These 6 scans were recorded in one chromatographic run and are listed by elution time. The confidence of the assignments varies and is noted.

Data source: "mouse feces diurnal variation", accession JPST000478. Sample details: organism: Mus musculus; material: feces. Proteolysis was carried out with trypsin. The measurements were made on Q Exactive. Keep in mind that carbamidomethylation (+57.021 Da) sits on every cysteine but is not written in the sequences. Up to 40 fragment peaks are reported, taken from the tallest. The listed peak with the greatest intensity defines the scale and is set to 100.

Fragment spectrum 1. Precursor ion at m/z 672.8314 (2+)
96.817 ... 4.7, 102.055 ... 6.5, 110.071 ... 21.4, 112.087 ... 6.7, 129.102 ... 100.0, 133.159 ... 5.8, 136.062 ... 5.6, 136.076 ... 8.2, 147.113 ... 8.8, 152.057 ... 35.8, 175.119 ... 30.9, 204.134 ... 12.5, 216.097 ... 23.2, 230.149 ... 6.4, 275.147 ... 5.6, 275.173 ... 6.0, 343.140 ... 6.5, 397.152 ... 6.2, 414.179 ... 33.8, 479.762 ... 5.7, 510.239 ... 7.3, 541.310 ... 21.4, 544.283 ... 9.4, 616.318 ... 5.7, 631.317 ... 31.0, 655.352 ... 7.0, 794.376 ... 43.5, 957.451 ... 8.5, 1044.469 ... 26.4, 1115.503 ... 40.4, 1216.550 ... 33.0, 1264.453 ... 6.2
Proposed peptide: KTASYYSPSGQR [99%]
Assignments: 175.119 (y1); 544.283 (y5); 631.317 (y6); 794.376 (y7); 957.451 (y8); 1044.469 (y9); 1115.503 (y10); 1216.550 (y11); 230.149 (b2); 112.087 (immonium R-NH3); 136.076 (immonium Y)

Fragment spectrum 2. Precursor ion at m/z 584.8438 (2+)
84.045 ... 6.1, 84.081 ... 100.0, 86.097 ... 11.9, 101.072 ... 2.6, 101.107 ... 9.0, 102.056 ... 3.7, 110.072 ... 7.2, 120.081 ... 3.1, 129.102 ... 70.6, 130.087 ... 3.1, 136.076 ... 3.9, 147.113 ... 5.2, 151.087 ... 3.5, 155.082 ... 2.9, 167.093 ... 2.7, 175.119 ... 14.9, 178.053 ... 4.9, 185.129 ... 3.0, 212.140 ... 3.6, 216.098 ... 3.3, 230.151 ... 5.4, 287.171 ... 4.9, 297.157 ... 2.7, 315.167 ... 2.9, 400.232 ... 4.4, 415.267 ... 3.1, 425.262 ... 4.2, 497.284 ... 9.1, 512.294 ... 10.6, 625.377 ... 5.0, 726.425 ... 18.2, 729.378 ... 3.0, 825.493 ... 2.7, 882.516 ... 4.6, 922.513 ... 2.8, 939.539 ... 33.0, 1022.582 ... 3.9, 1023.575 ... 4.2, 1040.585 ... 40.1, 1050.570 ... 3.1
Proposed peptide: KSGGLTISHLR [98%]
Assignments: 175.119 (y1); 425.262 (y3); 512.294 (y4); 625.377 (y5); 726.425 (y6); 1040.585 (y10); 1022.582 (y10-H2O); 101.107 (a1); 315.167 (internal-SGGL); 84.081 (immonium K-NH3); 86.097 (immonium L/I); 110.072 (immonium H)

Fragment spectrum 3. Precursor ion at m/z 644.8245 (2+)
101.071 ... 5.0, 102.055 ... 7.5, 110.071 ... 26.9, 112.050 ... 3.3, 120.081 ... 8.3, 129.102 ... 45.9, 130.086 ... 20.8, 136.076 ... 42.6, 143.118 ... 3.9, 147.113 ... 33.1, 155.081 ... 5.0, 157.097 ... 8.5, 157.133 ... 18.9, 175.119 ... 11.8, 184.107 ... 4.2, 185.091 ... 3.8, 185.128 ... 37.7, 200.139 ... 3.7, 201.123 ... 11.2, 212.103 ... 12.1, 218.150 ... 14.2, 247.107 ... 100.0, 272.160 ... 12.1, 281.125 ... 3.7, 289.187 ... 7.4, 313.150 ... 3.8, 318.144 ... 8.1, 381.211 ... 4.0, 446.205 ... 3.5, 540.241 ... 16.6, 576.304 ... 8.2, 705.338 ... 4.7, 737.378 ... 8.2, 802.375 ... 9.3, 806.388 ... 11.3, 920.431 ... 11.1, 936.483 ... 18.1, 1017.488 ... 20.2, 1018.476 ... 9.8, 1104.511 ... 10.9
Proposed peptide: unidentified

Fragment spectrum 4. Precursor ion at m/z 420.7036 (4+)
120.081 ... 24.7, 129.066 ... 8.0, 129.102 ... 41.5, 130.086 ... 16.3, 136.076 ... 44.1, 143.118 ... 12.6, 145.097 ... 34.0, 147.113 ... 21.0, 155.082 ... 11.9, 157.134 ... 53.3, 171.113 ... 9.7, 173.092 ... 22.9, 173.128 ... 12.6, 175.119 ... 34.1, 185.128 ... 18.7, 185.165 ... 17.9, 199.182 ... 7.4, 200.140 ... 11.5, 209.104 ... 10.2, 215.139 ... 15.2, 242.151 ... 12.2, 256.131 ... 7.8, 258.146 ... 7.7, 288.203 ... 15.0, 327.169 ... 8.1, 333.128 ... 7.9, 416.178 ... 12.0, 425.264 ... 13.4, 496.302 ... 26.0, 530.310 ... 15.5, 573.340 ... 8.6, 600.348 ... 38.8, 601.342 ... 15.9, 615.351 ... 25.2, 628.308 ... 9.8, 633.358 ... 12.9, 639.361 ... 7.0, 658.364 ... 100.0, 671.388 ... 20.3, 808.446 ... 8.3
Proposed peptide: TATADQAQEMHAHIR [90%]
Assignments: 175.119 (y1); 288.203 (y2); 425.264 (y3); 496.302 (y4); 633.358 (y5); 173.092 (b2); 155.082 (b2-H2O); 256.131 (b3-H2O); 327.169 (b4-H2O); 145.097 (a2); 416.178 (internal-TADQ)

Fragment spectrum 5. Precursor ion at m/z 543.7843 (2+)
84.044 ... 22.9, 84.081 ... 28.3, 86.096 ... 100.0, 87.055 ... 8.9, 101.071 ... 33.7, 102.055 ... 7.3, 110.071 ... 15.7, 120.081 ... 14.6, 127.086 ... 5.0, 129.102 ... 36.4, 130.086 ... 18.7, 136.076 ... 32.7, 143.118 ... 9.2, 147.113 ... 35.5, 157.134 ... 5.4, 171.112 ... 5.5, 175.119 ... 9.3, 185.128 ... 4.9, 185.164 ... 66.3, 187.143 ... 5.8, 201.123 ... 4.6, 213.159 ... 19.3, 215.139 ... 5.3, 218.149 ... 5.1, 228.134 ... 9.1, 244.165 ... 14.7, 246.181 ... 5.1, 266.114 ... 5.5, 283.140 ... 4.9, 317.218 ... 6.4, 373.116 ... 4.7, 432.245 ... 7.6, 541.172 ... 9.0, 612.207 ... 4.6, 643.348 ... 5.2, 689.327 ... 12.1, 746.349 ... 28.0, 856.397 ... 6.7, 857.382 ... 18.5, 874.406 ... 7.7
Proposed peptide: LVQGPCDAVK [99%]
Assignments: 147.113 (y1); 246.181 (y2); 317.218 (y3); 432.245 (y4); 689.327 (y6); 746.349 (y7); 874.406 (y8); 213.159 (b2); 129.102 (y1-H2O); 130.086 (y1-NH3); 856.397 (y8-H2O); 857.382 (y8-NH3); 185.164 (a2); 143.118 (internal-AV-CO); 171.112 (internal-AV); 228.134 (internal-VQ); 283.140 (internal-QGP); 373.116 (internal-PCD); 84.044 (immonium Q-NH3); 84.081 (immonium K-NH3); 86.096 (immonium L/I); 101.071 (immonium Q)

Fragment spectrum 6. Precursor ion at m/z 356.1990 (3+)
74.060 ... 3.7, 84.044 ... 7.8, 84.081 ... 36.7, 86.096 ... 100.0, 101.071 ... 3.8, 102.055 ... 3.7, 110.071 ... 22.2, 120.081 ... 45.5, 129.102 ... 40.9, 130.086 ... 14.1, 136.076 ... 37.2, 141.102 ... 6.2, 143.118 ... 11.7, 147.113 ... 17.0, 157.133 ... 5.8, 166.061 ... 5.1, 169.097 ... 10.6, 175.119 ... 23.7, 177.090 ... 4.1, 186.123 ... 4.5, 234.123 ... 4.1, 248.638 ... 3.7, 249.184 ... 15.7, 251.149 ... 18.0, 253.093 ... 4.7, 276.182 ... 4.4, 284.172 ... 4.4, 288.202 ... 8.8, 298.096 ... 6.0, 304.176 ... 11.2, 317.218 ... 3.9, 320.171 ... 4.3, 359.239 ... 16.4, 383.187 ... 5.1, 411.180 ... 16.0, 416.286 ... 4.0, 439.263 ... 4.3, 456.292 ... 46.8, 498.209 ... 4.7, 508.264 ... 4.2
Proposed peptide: IHCISPAIR [90%]
Assignments: 175.119 (y1); 288.202 (y2); 359.239 (y3); 456.292 (y4); 251.149 (b2); 411.180 (b3); 439.263 (y4-NH3); 383.187 (a3); 141.102 (internal-PA-CO); 169.097 (internal-PA); 298.096 (internal-HC); 498.209 (internal-HCIS); 86.096 (immonium L/I); 110.071 (immonium H)